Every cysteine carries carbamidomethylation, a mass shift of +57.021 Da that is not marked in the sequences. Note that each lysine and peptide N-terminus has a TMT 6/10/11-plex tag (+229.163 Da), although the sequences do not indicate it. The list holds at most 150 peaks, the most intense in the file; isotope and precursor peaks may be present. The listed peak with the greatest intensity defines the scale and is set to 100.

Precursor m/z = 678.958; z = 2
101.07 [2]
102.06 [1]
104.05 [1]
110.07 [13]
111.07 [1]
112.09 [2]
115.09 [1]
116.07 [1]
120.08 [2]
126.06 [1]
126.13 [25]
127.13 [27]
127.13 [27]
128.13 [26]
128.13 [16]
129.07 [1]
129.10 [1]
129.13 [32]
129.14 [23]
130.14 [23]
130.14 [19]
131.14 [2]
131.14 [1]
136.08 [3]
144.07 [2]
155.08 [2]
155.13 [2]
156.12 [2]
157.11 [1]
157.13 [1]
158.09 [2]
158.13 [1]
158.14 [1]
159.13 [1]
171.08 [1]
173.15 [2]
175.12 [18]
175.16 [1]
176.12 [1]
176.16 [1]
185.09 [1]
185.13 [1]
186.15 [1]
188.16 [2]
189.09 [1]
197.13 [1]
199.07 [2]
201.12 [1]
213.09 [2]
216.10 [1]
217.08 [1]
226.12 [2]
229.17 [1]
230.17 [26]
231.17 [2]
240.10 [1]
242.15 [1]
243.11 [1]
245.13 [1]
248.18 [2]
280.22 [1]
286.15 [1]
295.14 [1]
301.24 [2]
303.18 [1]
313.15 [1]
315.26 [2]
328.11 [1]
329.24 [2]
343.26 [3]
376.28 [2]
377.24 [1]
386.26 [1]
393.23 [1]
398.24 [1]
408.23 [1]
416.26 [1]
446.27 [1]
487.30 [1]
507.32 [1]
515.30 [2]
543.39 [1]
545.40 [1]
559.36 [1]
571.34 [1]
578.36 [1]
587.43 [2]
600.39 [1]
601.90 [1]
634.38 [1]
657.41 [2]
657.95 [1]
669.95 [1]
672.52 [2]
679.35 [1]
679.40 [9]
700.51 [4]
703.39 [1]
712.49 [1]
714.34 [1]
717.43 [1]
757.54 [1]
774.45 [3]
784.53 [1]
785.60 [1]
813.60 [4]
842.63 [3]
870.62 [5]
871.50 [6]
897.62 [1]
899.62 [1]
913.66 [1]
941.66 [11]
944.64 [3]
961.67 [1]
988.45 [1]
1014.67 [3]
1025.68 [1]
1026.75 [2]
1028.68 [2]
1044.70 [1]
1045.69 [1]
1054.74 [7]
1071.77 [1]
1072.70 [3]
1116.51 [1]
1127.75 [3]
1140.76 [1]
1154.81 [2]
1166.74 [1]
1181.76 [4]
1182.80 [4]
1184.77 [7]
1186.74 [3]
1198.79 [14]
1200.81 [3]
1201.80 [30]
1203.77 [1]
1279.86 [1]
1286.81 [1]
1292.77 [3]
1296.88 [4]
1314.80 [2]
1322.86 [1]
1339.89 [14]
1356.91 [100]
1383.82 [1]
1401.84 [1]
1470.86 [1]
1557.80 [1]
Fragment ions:
175.12 y(1)+ +R
303.18 y(2)+ +Q
416.26 y(3)+ +L
487.30 y(4)+ +A
657.41 y(6)+ +GL
1014.67 y(7)+ +K
343.26 b(1)+ +L
700.51 b(2)+ +K
757.54 b(3)+ +G
870.62 b(4)+ +L
941.66 b(5)+ +A
1054.74 b(6)+ +L
1182.80 b(7)+ +Q
157.11 y(1)-H2O+
158.09 y(1)-NH3+
286.15 y(2)-NH3+
315.26 a(1)+
672.52 a(2)+
842.63 a(4)+
913.66 a(5)+
1026.75 a(6)+
1154.81 a(7)+
669.95 parent-H2O++
1356.91 parent+
101.07 Q immonium
112.09 R-NH3 immonium
230.17 tag ion
126.13 reporter ion
127.13 reporter ion
127.13 reporter ion
128.13 reporter ion
128.13 reporter ion
129.13 reporter ion
129.14 reporter ion
130.14 reporter ion
130.14 reporter ion
131.14 reporter ion
131.14 reporter ion
176.12 y(1)+ M+1
231.17 tag ion M+1
Plausible peptides:
#1 LKGLALQR [99%]
Modifications: only the fixed ones
Theoretical neutral mass: 1355.9018 Da
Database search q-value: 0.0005
Protein match: Spectrin alpha chain, non-erythrocytic 1 (SPTAN1, Q13813)
Species: Homo sapiens
Precursor neutral mass: 1355.901 Da
Residues the ladder does not order: none

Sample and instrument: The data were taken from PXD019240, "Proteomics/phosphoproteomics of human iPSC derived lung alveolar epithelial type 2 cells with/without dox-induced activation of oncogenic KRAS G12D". Material from Homo sapiens was analysed. Recorded for this sample: strain: iPSC line with NKX2-1 GFP and SFTPC tdTomato reporters; material: iPSC-derived alveolar epithelial type 2 cells; genotype: doxycycline-inducible KRAS G12D in AAVS1; extract: whole proteome; tmt mix: doxycycline vs vehicle. Enzyme: trypsin. Spectra were acquired on Q Exactive HF-X. The software merged each recognised isotope cluster into one peak at charge 1.